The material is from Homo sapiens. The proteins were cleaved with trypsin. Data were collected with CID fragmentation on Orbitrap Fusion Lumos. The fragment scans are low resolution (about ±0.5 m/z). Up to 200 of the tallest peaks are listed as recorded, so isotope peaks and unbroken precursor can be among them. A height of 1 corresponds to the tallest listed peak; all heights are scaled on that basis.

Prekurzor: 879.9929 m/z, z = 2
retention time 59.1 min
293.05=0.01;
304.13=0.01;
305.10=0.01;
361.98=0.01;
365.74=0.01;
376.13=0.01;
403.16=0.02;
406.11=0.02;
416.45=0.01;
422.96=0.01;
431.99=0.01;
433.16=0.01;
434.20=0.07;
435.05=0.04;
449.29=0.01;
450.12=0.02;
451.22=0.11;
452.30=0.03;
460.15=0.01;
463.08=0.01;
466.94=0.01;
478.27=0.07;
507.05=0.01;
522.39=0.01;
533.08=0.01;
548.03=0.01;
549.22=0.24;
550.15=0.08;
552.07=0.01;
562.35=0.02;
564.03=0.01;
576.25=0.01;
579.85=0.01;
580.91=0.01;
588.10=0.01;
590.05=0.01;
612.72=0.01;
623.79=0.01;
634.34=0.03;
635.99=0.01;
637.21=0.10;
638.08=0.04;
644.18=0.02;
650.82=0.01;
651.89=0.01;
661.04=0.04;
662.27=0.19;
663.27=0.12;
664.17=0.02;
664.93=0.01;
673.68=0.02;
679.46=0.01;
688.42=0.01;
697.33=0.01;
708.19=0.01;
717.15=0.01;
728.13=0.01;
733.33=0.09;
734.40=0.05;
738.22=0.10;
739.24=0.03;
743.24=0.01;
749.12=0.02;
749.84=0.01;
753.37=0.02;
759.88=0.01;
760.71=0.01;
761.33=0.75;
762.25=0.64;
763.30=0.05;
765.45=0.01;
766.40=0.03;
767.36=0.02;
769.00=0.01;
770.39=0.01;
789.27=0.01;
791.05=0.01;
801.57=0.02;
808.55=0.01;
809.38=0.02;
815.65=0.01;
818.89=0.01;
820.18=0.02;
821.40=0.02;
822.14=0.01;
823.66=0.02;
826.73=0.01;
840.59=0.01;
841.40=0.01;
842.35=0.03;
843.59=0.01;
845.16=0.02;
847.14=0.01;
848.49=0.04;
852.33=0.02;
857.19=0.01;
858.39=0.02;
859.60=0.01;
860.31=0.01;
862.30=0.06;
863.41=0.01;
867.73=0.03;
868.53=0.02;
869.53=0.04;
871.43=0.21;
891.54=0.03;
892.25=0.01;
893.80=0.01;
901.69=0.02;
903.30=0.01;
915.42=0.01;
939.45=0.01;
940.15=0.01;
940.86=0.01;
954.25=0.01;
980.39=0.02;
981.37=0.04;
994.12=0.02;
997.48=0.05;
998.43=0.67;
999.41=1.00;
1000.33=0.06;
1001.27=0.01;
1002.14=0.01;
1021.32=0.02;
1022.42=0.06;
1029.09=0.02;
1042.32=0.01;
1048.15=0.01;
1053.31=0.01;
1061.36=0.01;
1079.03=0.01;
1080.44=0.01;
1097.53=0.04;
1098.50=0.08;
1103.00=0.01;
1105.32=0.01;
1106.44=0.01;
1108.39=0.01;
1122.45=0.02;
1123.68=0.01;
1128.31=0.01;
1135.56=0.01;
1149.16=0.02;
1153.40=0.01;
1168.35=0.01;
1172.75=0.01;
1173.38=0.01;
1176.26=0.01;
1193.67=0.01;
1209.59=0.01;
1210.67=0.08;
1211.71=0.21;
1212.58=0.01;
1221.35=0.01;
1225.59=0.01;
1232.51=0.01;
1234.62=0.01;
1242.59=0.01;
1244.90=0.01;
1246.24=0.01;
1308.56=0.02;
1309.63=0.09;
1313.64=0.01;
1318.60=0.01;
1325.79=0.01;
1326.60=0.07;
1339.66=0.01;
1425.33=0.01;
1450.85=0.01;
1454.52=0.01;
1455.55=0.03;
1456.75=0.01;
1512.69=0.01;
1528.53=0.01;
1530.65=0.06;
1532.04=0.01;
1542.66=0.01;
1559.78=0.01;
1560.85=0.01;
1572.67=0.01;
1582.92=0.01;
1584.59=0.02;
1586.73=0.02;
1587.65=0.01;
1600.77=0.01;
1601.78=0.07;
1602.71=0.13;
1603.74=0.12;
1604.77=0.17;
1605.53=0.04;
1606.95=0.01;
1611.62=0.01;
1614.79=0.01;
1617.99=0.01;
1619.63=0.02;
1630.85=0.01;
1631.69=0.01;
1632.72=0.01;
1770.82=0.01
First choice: (+304.21)-EDLVPYTGEK(+304.21) (99%)
PTMs: a TMTpro tag on the N-terminus and a TMTpro tag on K10; Chemical formula: C67[13C]14H129N13[15N]4O25; Calculated mass: 1757.9697 Da; Precursor error: +0.9 ppm; Explained intensity: 35%; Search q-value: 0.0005; Species: Homo sapiens; Precursor neutral mass: 1757.971 Da; Order not fixed by the main ion series: E1-D2, G8-E9
Fragment assignments:
b4+ 761.33
y6+ 998.43
b2+ 549.22
b3+ 662.27
y1+ 451.22
y3+ 637.21
y4+ 738.22
a4+ 733.33
y8+ 1210.67
b2+ 13C 550.15
y7+ 1097.53
y3+ 13C 638.08
y6-NH3+ 981.37
y4+ 13C 739.24
a3+ 634.34
y1+ 13C 452.30
b9+ 1308.56
b5+ 858.39
y6-H2O+ 980.39